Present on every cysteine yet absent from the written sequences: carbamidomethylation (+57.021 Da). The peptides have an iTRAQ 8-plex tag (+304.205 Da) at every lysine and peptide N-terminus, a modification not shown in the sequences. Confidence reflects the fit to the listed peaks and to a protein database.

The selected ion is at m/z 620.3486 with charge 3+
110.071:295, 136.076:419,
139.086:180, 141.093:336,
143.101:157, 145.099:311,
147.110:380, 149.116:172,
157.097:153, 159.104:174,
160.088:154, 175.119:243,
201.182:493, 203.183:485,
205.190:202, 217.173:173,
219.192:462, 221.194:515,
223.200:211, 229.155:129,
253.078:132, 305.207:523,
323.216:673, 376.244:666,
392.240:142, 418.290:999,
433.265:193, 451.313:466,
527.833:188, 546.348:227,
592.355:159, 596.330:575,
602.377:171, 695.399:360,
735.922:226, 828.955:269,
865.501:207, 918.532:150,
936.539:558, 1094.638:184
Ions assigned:
376.24,b1
596.33,b3
695.40,b4
735.92,b8++
828.96,b10++
136.08,immonium Y
Sequence: AYGVLKDDEGIA
Match confidence: 0.70
Runners-up: none close
Precursor neutral mass: 1858.024 Da

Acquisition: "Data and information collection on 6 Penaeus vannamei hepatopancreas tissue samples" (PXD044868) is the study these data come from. Sample origin: Penaeus vannamei. Experimental condition: material: hepatopancreas; treatment: white spot syndrome virus infection; time: 12 h post infection. The enzyme used for digestion was trypsin. The measurements were made on Q Exactive HF.